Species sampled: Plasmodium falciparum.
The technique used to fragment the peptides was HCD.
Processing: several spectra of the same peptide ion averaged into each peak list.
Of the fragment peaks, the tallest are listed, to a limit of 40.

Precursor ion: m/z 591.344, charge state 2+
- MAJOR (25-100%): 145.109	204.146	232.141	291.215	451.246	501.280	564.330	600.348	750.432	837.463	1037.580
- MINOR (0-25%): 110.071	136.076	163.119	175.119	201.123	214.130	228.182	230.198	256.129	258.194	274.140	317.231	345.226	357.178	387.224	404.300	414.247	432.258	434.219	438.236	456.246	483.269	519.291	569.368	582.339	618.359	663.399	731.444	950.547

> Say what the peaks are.
291.22 [y(1)] | 451.25 [y(2)] | 564.33 [y(3)] | 663.40 [y(4)] | 750.43 [y(5)] | 837.46 [y(6)] | 950.55 [y(7)] | 232.14 [b(1)] | 345.23 [b(2)] | 432.26 [b(3)] | 519.29 [b(4)] | 618.36 [b(5)] | 731.44 [b(6)] | 434.22 [y(2)-NH3] | 414.25 [b(3)-H2O] | 501.28 [b(4)-H2O] | 600.35 [b(5)-H2O] | 204.15 [a(1)] | 317.23 [a(2)] | 582.34 [p-H2O²⁺] | 201.12 [internal IS] | 256.13 [internal SSV-H2O] | 274.14 [internal SSV] | 387.22 [internal ISSV] | 145.11 [cleaved tag]

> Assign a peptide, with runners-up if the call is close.
(+144.10)-SISSVLC(+57.02)K(+144.10)
Estimated confidence: near certain, 99%

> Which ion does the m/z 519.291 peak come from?
m/z 519.291 is assigned as b(4), that is, the first 4 residues (SISS), charge 1+.